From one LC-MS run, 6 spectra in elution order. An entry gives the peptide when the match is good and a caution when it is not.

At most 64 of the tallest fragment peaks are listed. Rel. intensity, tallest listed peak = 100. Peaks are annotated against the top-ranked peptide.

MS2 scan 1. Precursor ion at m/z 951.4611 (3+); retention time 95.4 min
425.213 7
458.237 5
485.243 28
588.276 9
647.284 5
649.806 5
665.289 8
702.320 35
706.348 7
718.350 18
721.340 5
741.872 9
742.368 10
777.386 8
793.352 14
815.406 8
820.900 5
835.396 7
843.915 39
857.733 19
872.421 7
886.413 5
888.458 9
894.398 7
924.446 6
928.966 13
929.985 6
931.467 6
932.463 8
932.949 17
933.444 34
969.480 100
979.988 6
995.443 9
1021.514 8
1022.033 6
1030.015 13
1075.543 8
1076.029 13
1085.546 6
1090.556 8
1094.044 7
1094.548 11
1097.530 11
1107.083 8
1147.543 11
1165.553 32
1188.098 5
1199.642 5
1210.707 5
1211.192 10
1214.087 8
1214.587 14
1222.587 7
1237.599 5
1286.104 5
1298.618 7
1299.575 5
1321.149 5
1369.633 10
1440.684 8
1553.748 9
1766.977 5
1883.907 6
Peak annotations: 425.21 is y3; 485.24 is y8 2+; 588.28 is y4; 647.28 is b5-H2O; 649.81 is y11 2+; 665.29 is b5; 702.32 is y5; 706.35 is y12 2+; 741.87 is y13 2+; 742.37 is y13 2+ isotope; 793.35 is b6; 815.41 is y6; 835.40 is y15-NH3 2+; 843.92 is y15 2+; 872.42 is y7; 894.40 is b7; 928.97 is y17 2+; 969.48 is y8; 995.44 is b8; 1021.51 is y19-NH3 2+; 1030.02 is y19 2+; 1085.55 is y20-NH3 2+; 1094.04 is y20 2+; 1094.55 is y20 2+ isotope; 1097.53 is y9; 1147.54 is b10-H2O; 1165.55 is b10; 1222.59 is b11; 1237.60 is y22 2+; 1298.62 is y11; 1369.63 is b12; 1440.68 is b13; 1553.75 is b14
Sequence: TFETWQTTGIGFALSNQPGINYYSR selected as M+1, probability 0.99

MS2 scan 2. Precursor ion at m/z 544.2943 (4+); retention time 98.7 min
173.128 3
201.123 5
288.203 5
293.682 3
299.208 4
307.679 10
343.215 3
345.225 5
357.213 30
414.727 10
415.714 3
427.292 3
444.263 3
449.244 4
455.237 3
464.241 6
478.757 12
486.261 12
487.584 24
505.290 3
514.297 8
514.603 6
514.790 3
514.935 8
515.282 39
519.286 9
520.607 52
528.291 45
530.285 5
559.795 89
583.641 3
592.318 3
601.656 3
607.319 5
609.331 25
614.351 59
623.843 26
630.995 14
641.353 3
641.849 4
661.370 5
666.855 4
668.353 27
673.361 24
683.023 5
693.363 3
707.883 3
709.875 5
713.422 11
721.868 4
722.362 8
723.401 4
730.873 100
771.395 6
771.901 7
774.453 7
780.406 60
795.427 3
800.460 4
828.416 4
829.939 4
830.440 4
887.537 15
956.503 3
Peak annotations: 201.12 is y2-NH3; 299.21 is b3; 307.68 is b6 2+; 357.21 is b7 2+; 414.73 is b8 2+; 449.24 is y12 3+; 478.76 is b9 2+; 486.26 is y9 2+; 487.58 is y13 3+; 515.28 is b5; 519.29 is b10-H2O 2+; 520.61 is y14 3+; 528.29 is b10 2+; 559.80 is y10 2+; 609.33 is y11 2+; 614.35 is b6; 673.36 is y12 2+; 713.42 is b7; 721.87 is y13-H2O 2+; 722.36 is y13-NH3 2+; 730.87 is y13 2+; 771.40 is y14-H2O 2+; 771.90 is y14-NH3 2+; 780.41 is y14 2+; 829.94 is y15 2+; 830.44 is y15 2+ isotope; 956.50 is b9
Sequence: KAVSEVVDQVFSTITDHVAK selected as M+1, probability 0.90

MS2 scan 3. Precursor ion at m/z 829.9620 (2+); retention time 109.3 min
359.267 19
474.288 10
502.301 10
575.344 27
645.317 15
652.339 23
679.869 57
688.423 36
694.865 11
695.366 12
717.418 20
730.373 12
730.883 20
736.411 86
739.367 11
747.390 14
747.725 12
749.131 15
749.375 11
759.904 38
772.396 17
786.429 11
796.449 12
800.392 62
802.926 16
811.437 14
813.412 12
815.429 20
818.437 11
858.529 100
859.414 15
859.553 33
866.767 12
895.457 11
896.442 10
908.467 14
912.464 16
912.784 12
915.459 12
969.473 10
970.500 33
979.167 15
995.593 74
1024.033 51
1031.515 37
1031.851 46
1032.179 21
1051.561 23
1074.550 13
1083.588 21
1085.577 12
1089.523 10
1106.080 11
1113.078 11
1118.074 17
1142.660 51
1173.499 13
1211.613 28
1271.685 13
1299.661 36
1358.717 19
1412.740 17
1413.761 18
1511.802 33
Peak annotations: 359.27 is y3; 474.29 is y4; 575.34 is y5; 645.32 is b6-H2O; 679.87 is y12 2+; 688.42 is y6; 736.41 is y13 2+; 747.39 is b14-H2O 2+; 772.40 is a7; 800.39 is b7; 858.53 is y8; 970.50 is b9; 995.59 is y9; 1083.59 is b10; 1142.66 is y10; 1271.69 is y11; 1299.66 is b12; 1358.72 is y12; 1412.74 is b13; 1511.80 is b14
Sequence: SVLSEFHGIITDLVK selected as M+1, probability 0.99

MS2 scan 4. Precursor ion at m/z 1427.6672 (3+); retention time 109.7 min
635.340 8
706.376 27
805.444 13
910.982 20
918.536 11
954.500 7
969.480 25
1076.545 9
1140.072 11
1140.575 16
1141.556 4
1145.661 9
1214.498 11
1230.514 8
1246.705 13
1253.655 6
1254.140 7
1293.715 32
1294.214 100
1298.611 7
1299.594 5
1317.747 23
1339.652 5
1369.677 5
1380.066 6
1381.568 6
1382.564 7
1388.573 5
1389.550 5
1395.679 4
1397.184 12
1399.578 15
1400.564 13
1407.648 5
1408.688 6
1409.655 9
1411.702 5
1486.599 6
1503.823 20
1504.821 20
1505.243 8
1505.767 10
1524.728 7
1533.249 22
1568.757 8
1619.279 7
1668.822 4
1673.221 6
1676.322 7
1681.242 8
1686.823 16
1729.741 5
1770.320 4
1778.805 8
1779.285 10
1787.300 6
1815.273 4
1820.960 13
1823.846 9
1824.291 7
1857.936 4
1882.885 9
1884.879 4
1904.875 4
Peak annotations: 635.34 is y5; 706.38 is y6; 805.44 is y7; 910.98 is y16 2+; 918.54 is y8; 954.50 is y17 2+; 1140.07 is y20 2+; 1140.58 is y20 2+ isotope; 1145.66 is y10; 1214.50 is b11; 1246.71 is y11; 1254.14 is y22 2+; 1317.75 is y12; 1381.57 is b14-H2O; 1382.56 is b14-NH3; 1397.18 is y25 2+; 1399.58 is b14; 1486.60 is b15; 1503.82 is y13; 1504.82 is y13 isotope; 1524.73 is y29-NH3 2+; 1533.25 is y29 2+; 1568.76 is y30 2+; 1619.28 is y31 2+; 1676.32 is y32 2+; 1820.96 is y16; 1904.88 is y36-H2O 2+
Sequence: YTGMMNVMNTAGGASGTQN[+0.9840]IQENSPGYWATNLLVAYDLPK selected as M+2, probability 0.50; YTGMMNVMNTAGGASGTQNIQEN[+0.9840]SPGYWATNLLVAYDLPK selected as M+2, probability 0.20; YTGMMNVMNTAGGASGTQ[+0.9840]NIQENSPGYWATNLLVAYDLPK selected as M+2, probability 0.10; anything else, probability 0.20

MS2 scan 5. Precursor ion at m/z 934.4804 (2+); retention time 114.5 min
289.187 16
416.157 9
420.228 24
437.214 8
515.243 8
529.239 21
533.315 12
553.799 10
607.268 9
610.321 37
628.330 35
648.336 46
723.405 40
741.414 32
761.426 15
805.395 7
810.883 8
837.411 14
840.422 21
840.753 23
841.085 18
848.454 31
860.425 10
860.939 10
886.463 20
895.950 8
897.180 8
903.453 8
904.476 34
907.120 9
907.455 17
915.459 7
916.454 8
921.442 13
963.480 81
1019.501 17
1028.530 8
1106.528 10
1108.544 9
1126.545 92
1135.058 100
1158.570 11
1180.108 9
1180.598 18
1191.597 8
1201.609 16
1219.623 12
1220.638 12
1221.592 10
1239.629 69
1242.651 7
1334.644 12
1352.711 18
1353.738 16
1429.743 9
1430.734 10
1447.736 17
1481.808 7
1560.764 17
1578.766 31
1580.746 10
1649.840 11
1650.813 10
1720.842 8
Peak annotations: 289.19 is y3; 420.23 is y4; 515.24 is b5; 533.32 is y5; 610.32 is b6-H2O; 628.33 is b6; 648.34 is y6; 723.41 is b7-H2O; 741.41 is b7; 761.43 is y7; 848.45 is y8; 886.46 is b8-H2O; 904.48 is b8; 963.48 is y9; 1019.50 is b9; 1106.53 is b10; 1108.54 is y10-H2O; 1126.55 is y10; 1201.61 is b11-H2O; 1219.62 is b11; 1239.63 is y11; 1334.64 is b12; 1352.71 is y12; 1447.74 is b13; 1560.76 is b14-H2O; 1578.77 is b14; 1720.84 is b16
Sequence: SVAEQILYDSLDLMAAK selected as M+1, probability 0.99

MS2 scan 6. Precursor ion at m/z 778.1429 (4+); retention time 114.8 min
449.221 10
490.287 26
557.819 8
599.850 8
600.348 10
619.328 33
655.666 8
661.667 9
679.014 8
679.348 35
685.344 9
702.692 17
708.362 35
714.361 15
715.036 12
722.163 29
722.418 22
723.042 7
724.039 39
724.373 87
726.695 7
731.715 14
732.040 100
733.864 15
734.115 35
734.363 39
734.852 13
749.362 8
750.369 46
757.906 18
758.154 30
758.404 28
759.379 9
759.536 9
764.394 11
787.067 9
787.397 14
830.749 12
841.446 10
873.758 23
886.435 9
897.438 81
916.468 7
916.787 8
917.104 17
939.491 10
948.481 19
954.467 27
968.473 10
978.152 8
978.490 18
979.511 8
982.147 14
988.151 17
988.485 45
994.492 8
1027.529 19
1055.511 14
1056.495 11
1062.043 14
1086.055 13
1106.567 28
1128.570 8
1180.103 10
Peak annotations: 449.22 is y7 2+; 490.29 is y4; 619.33 is y5; 661.67 is b18 3+; 685.34 is b19 3+; 714.36 is b20 3+; 734.36 is y20 3+; 750.37 is y6; 787.07 is b22 3+; 787.40 is b22 3+ isotope; 830.75 is b23 3+; 841.45 is b15 2+; 873.76 is b24 3+; 897.44 is y7; 916.79 is b25 3+; 939.49 is b17-H2O 2+; 948.48 is b17 2+; 954.47 is b26 3+; 968.47 is y8; 988.15 is b27 3+; 988.49 is b27 3+ isotope; 1027.53 is b19 2+; 1055.51 is y9; 1062.04 is b20-H2O 2+; 1106.57 is b21 2+; 1180.10 is b22 2+
Sequence: IYAESQ[+0.9840]KSPAHLELIVDSASAFMEEITK selected as M+1, probability 0.90

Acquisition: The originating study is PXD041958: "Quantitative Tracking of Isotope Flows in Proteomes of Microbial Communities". Sample details: organism: acid mine drainage microbial community; material: biofilm; time: time point 0; setting: laboratory bioreactor, 40 °C, aerobic. Peptides were generated by digestion with trypsin. Spectra were acquired by CID fragmentation; the instrument was LTQ Orbitrap Velos.